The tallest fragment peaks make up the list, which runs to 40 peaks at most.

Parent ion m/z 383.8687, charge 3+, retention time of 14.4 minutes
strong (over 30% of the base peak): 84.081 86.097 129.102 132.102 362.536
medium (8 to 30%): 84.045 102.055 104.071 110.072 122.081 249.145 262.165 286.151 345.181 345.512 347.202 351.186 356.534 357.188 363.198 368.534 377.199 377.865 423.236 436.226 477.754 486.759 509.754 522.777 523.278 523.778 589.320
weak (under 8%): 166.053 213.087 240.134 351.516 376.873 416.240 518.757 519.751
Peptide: REM[Oxidation]KAKEEL
Probability: 0.90
Modified residues: oxidation on M3; Calculated monoisotopic mass: 1148.5860 Da; Cleavages seen: 3 of 8; Taxon: Homo sapiens; Measured neutral mass: 1148.584 Da
Peak identities: Imm-E-H2O = 84.045 | Imm-K-NH3 = 84.081 | Imm-L/I = 86.097 | Imm-E = 102.055 | y1 = 132.102 | b2 = 286.151 | parent-CH4SO 3+ = 362.536 | parent-H2O 3+ = 377.865 | b7-H2O 2+ = 436.226 | b8 2+ = 509.754 | y5 = 589.320

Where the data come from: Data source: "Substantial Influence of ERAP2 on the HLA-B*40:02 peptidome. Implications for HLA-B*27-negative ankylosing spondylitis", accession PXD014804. Organism of origin: Homo sapiens. The sample: strain: HMy2.C1R transfected with HLA-B*40:02; material: B lymphoblastoid cells; extract: HLA class I-bound peptides (W6/32 immunoaffinity, acid elution). Take into account that no protease digestion was applied to these peptides. Mass spectrometer: Q Exactive. Fragmentation method: HCD.